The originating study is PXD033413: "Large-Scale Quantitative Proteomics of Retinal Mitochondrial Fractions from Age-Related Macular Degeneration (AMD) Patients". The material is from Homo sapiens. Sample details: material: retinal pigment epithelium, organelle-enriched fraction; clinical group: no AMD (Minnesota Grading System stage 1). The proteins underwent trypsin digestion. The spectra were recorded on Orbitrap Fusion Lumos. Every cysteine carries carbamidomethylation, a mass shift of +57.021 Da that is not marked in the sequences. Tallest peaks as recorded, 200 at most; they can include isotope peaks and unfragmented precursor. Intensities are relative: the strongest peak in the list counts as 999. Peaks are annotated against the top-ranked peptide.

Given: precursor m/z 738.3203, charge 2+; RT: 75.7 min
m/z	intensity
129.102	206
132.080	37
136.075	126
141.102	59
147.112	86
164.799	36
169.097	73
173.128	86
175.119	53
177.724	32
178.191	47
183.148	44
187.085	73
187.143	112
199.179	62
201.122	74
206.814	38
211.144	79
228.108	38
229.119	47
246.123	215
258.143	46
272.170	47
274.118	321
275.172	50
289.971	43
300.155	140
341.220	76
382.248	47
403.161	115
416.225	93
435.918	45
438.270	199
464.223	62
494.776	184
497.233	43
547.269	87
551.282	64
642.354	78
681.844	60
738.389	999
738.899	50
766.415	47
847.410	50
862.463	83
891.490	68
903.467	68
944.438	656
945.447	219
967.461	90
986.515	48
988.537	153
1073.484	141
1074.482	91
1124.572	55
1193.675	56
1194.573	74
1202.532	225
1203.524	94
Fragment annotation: 175.119 (y1 +R), 272.170 (y2 +P), 416.225 (y4 +GS), 547.269 (y5 +M), 944.438 (y8 +PNW), 1073.484 (y9 +E), 1202.532 (y10 +E), 274.118 (b2 +SW), 403.161 (b3 +E), 246.123 (a2), 945.447 (y8 isotope), 1074.482 (y9 isotope)
Interpretation: SWEEPNWMGSPR
Estimated confidence: 99%
Close rivals: none in contention
Modifications: none | Chemical formula: C65H90N18O20S | Calculated mass: 1474.6299 Da | Error: -2.6 ppm | Explained intensity: 34% | Bonds covered: 7 of 11 | Observed mass: 1474.626 Da | Stretches of unproven order: S1-W2, P5-W7, G9-S10